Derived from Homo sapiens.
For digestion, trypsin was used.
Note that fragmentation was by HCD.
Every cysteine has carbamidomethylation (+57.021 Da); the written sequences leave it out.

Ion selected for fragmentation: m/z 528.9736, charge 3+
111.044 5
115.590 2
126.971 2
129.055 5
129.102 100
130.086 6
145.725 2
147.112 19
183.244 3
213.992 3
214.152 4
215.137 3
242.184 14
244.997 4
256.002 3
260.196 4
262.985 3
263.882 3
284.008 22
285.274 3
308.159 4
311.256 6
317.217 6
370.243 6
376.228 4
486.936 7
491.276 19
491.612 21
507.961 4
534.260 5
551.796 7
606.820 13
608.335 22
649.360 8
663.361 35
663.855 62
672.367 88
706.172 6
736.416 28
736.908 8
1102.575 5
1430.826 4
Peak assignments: y1 at 147.112, y2 at 260.196, y9 at 1102.575, y9++ at 551.796, y10++ at 608.335, y11++ at 672.367, y12++ at 736.416, y12+++ at 491.276, b2 at 242.184, b3 at 370.243, b10++ at 606.820, b11++ at 663.361, y1-H2O at 129.102, y1-NH3 at 130.086, y11-NH3++ at 663.855, y12+++ isotope at 491.612
Shortlist:
#1 IKQIESDRQNLLK [very strong]
Modifications: none
Theoretical neutral mass: 1583.8995 Da
Error: -0.3 ppm
Matched intensity: 78%
Measured neutral mass: 1583.899 Da